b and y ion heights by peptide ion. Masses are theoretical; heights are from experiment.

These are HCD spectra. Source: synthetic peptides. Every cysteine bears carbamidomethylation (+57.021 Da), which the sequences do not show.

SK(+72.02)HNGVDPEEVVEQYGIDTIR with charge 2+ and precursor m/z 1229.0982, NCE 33
175.119 33 y1
288.155 16 b2
389.251 26 y3
425.214 30 b3
539.257 18 b4
596.279 22 b5
695.347 22 b6
810.374 58 b7
965.505 14 y8
1085.524 17 y19^2
1094.548 17 y9
1647.822 100 y14
1762.849 22 y15

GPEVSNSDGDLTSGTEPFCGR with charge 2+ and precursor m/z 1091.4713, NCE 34
175.119 64 y1
470.225 17 b5
584.267 21 b6
671.299 15 b7
1010.436 21 y9
1062.961 22 y20^2
1071.459 100 b11

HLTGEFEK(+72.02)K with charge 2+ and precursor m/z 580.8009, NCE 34
147.113 15 y1
251.150 100 b2
347.229 57 y2
352.198 6 b3
409.219 2 b4
476.271 9 y3
538.262 8 b5
623.340 15 y4
685.330 9 b6
752.383 5 y5
809.404 18 y6
814.373 18 b7
910.452 89 y7
1014.489 4 b8
1023.536 32 y8